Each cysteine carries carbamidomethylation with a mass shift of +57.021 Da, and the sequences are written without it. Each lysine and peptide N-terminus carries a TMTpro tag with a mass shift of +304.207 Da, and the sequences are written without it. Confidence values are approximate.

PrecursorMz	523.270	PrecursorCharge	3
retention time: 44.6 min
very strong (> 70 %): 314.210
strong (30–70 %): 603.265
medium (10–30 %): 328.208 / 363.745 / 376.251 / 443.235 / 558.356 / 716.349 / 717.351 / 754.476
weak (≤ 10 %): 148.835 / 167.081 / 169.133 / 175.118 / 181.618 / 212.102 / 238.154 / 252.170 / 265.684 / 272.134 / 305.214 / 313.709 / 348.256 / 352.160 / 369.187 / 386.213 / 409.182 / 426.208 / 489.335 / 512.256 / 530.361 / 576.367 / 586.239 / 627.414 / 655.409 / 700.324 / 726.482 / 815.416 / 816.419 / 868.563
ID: ALS(+79.97)PVICGPNR
Reliability: 0.99
PTMs: phosphorylation on S3 | Formula: C58[13C]7H112N17[15N]2O21PS | Explained intensity: 44% | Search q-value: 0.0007 | Protein match: Neurogenic locus notch homolog protein 2 (NOTCH2, Q04721) | Position in protein: 2079-2089 | Species: Homo sapiens | Observed mass: 1566.788 Da | Residues the ladder does not order: S3-P4, P9-N10
Annotation: 175.118 -> y(1); 212.102 -> internal PN; 272.134 -> y(2)-17; 305.214 -> cleaved tag; 348.256 -> a(1); 369.187 -> y(3)-17; 376.251 -> b(1); 386.213 -> y(3); 426.208 -> y(4)-17; 443.235 -> y(4); 489.335 -> b(2); 558.356 -> b(3)-98; 586.239 -> y(5)-17; 603.265 -> y(5); 655.409 -> b(4)-98; 716.349 -> y(6); 754.476 -> b(5)-98; 815.416 -> y(7)

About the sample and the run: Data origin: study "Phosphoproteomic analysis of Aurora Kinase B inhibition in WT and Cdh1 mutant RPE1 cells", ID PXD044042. The specimen is from Homo sapiens. Sample conditions: strain: RPE1; material: cells; tmt mix: wild type and Cdh1 mutant, barasertib and untreated. The protease used was trypsin. Mass spectrometer: Orbitrap Eclipse. Fragmentation method: HCD.